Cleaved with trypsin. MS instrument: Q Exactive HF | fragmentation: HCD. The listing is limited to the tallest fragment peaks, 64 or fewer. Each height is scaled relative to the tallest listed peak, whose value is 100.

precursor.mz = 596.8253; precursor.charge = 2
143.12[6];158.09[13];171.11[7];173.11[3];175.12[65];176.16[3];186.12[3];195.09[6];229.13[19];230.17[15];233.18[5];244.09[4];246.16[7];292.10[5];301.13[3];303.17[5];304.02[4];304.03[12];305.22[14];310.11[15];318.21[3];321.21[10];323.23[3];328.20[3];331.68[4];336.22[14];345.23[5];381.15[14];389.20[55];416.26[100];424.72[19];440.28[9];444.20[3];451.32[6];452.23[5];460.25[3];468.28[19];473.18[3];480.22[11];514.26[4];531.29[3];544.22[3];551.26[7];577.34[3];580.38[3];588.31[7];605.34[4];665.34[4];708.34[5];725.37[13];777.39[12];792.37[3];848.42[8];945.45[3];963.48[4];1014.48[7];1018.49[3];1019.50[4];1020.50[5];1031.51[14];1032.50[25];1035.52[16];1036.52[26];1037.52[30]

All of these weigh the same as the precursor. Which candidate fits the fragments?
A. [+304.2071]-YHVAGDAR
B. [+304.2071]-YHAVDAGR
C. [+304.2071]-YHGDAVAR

[+304.2071]-YHGDAVAR, option C. For the b and y ions, the match counts are 6 for A, 6 for B and 13 for C.

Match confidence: 99%
Marked peaks:
mz,ion
143.12,internal AV-28
158.09,y1-17
171.11,internal AV
175.12,y1
195.09,internal HG
229.13,y2-17
244.09,internal GDA
246.16,y2
305.22,tag ion
310.11,internal HGD
328.20,y3-17
345.23,y3
381.15,internal HGDA
389.20,b4^2
416.26,y4
424.72,b5^2
440.28,a1
468.28,b1
514.26,y5-17
531.29,y5
577.34,a2
588.31,y6
605.34,b2
708.34,y7-17
725.37,y7
777.39,b4
848.42,b5